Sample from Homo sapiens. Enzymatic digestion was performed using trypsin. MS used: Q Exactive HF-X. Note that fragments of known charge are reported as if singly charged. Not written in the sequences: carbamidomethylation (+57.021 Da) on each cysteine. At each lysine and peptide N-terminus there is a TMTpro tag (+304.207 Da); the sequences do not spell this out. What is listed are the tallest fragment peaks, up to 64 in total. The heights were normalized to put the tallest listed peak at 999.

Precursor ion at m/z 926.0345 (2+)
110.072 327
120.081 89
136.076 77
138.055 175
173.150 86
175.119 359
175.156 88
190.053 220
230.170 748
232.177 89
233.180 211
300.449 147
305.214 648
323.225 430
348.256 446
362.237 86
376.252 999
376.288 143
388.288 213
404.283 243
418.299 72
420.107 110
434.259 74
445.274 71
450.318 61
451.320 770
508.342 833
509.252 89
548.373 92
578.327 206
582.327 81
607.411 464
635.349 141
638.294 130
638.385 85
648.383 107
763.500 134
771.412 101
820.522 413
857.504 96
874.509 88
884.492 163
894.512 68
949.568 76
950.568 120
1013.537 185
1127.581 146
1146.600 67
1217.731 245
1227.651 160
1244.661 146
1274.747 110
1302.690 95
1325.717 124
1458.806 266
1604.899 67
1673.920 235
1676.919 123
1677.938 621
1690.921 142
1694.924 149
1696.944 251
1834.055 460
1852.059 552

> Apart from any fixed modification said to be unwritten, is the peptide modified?
Modified: yes (oxidation on W2).

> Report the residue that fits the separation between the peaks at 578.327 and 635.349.
They sit 57.022 apart, and that matches glycine (G) (residue mass 57.021).

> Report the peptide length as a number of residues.
The peptide has 13 residues.

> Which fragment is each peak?
ion	m/z
y(1)	451.320
y(2)	508.342
y(3)	607.411
y(5)	763.500
y(6)	820.522
y(7)	949.568
b(1)	376.252
b(2)	578.327
b(3)	635.349
b(10)	1244.661
y(12)-NH3	1458.806
b(5)-H2O	771.412
b(6)-H2O	884.492
b(7)-H2O	1013.537
b(9)-H2O	1127.581
b(11)-H2O	1325.717
a(1)	348.256
cleaved tag	305.214

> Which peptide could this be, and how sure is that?
AW(ox)GPGLEGGVVGK
Estimated confidence: highly likely, 90%

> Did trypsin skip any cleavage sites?
None were missed.